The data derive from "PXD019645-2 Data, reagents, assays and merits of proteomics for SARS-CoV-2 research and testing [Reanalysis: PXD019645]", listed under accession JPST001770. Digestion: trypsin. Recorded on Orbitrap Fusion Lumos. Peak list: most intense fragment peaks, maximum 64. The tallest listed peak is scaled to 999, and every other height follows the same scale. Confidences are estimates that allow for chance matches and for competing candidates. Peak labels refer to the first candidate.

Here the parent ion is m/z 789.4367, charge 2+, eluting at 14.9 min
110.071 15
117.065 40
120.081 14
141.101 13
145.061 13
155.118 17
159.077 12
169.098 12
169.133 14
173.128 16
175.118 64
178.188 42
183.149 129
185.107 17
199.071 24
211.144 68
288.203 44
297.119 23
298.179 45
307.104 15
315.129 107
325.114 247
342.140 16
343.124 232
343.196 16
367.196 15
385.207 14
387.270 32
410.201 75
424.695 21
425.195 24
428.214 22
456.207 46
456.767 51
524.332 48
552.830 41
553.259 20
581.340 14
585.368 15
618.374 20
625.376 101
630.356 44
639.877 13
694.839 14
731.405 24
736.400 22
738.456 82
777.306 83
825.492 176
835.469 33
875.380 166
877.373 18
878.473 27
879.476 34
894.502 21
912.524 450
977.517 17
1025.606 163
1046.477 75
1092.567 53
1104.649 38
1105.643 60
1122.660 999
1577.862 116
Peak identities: 175.118 -> y1+; 288.203 -> y2+; 387.270 -> y3+; 524.332 -> y4+; 625.376 -> y5+; 738.456 -> y6+; 825.492 -> y7+; 912.524 -> y8+; 456.767 -> y8++; 1025.606 -> y9+; 1122.660 -> y10+; 618.374 -> y11++; 199.071 -> b2+; 343.124 -> b4+; 456.207 -> b5+; 553.259 -> b6+; 1104.649 -> y10-H2O+; 1105.643 -> y10-NH3+; 552.830 -> y10-H2O++; 325.114 -> b4-H2O+; 315.129 -> a4+; 428.214 -> a5+; 1577.862 -> prec+; 117.065 -> int. SG-CO; 145.061 -> int. SG; 183.149 -> int. LP-CO; 211.144 -> int. LP; 385.207 -> int. PLSS; 110.071 -> immonium H
Best candidate: [-17.0265]-QSGSLPLSSLTHVLR (99%)
Modifications: cyclisation to pyroglutamate on the N-terminus
Formula: C69H116N20O22
Calculated monoisotopic mass: 1576.8573 Da
Mass error: +1.0 ppm
Matched intensity: 76%
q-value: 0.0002
Neutral mass: 1576.859 Da
Stretches of unproven order: Q1-S2, G3-S4